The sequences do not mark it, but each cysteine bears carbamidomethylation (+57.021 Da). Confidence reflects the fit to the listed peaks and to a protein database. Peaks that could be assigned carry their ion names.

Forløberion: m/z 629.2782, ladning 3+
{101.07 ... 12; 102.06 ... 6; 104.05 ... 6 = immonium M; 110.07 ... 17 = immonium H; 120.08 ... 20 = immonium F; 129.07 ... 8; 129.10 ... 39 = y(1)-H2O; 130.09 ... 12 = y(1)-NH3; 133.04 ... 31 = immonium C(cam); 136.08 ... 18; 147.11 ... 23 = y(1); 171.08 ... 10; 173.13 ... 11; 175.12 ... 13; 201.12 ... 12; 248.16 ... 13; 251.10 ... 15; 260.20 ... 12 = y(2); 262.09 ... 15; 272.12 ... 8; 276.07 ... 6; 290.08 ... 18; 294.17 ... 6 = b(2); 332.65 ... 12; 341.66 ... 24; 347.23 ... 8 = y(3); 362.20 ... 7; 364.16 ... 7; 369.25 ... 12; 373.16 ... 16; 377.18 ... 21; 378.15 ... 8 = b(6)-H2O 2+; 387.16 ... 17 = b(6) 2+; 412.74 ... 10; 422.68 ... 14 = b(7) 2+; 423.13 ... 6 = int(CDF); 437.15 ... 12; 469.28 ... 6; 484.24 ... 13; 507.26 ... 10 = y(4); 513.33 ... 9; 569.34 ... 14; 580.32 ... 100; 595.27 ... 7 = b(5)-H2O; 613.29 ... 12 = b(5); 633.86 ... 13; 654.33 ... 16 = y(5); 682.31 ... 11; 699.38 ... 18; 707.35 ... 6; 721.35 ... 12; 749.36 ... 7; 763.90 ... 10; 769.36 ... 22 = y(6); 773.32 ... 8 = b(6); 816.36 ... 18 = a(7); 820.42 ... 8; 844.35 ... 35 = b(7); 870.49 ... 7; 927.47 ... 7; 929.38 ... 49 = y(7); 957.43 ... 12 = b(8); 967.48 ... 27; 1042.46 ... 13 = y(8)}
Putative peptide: RHMSTCALCDFCSLK
Confidence: 0.99
Molecular formula: C76H124N24O24S4 | Mass error: +1.3 ppm | Protein's organism: Homo sapiens | Order not fixed by the main ion series: R1-H2, M3-T5

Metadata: Organism: Homo sapiens. The sample: material: ejaculated spermatozoa. The proteins had been digested by trypsin. Fragmented using HCD.